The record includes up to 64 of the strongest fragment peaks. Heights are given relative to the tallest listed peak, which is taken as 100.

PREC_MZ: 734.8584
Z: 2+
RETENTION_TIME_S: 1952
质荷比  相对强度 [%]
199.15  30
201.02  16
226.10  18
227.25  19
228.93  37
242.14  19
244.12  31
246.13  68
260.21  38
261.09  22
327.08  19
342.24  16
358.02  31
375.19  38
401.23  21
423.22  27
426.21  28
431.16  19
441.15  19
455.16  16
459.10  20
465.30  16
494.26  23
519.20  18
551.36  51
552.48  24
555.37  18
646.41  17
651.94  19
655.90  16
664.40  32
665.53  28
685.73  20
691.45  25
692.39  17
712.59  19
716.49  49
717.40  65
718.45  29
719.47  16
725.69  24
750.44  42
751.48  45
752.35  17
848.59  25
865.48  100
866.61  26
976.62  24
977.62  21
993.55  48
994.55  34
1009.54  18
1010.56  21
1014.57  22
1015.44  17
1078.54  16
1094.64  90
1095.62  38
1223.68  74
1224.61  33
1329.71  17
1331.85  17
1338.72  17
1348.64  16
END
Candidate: MNETQNSLGAYLK (firm, 99%)
PTMs: none | Chemical formula: C62H101N17O22S | Error: -0.4 ppm | Explained intensity: 47% | Cleavages seen: 10 of 12 | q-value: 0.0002
Assigned peaks:
242.14 → y2-18
246.13 → b2
260.21 → y2
375.19 → b3
423.22 → y3
459.10 → b4-17
494.26 → y4
551.36 → y5
552.48 → y5 iso1
646.41 → y6-18
664.40 → y6
751.48 → y7
752.35 → y7 iso1
865.48 → y8
866.61 → y8 iso1
993.55 → y9
994.55 → y9 iso1
1094.64 → y10
1095.62 → y10 iso1
1223.68 → y11
1224.61 → y11 iso1

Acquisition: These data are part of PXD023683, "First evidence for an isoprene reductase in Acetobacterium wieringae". Recorded for this sample: organism: enrichment culture (Acetobacterium wieringae and Comamonas sp.); material: cells; medium: H2/bicarbonate minimal medium; treatment: no isoprene; time: 10 days. The protease used was trypsin. Instrument: Orbitrap Fusion Lumos, HCD. Fragment tolerance: 0.5 m/z.